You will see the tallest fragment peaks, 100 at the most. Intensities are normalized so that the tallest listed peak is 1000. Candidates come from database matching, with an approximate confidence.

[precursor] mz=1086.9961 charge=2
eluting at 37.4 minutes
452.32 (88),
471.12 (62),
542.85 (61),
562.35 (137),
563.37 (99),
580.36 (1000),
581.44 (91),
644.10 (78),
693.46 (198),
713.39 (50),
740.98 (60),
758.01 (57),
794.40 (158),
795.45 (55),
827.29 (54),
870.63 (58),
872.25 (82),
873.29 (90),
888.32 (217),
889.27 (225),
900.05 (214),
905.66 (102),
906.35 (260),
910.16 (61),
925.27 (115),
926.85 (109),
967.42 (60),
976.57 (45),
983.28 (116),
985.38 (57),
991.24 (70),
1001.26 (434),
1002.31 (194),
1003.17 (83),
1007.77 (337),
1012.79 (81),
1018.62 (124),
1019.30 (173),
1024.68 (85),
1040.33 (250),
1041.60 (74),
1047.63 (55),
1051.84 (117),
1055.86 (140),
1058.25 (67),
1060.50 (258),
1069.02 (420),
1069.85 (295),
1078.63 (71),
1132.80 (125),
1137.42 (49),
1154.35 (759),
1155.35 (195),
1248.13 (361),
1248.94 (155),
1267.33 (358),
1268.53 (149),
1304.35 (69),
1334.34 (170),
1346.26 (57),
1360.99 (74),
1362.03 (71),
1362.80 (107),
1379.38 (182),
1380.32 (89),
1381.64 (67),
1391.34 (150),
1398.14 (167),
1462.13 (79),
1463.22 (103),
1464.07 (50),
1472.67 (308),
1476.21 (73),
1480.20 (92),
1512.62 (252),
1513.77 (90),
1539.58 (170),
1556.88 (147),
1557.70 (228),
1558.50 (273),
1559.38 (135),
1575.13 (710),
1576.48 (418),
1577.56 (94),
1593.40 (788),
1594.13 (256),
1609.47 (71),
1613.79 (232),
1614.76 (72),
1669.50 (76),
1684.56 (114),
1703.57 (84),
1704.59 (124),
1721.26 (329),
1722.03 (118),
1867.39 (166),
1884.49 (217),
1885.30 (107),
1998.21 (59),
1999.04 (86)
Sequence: SATDNATNMINDMTIQYNR, almost certain
Modified residues: none
Calculated monoisotopic mass: 2171.9576 Da
Intensity explained: 53%
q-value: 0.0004
From protein: ATP synthase gamma chain (atpG, A0A2T5IN58)
Location: 266-284
Organism: Trichococcus patagoniensis
Precursor neutral mass: 2171.978 Da
Ions assigned: y3 at 452.32, b5-H2O at 471.12, y4 at 580.36, y4 isotope at 581.44, b7-NH3 at 644.10, y5 at 693.46, b8-NH3 at 758.01, y6 at 794.40, y6 isotope at 795.45, b9-H2O at 888.32, b9-NH3 at 889.27, y15^2 at 900.05, b9 at 906.35, y7 at 925.27, a10 at 991.24, b10-H2O at 1001.26, y17^2 at 1007.77, b10 at 1019.30, y8 at 1040.33, y9-NH3 at 1137.42, y9 at 1154.35, y9 isotope at 1155.35, b12 at 1248.13, b12 isotope at 1248.94, y10 at 1267.33, b13 at 1379.38, b13 isotope at 1380.32, y11-NH3 at 1381.64, y12 at 1512.62, y12 isotope at 1513.77, b15-NH3 at 1576.48, b15-NH3 isotope at 1577.56, b15 at 1593.40, y13 at 1613.79, y13 isotope at 1614.76, y14 at 1684.56, b16-H2O at 1703.57, b16-NH3 at 1704.59, b17 at 1884.49, b17 isotope at 1885.30

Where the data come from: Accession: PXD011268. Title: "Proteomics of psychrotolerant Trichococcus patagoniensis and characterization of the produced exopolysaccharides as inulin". The origin of the sample is Trichococcus patagoniensis. The proteins had been digested by trypsin. Acquisition: CID on LTQ Orbitrap. The fragment scans are low resolution (about ±0.5 m/z).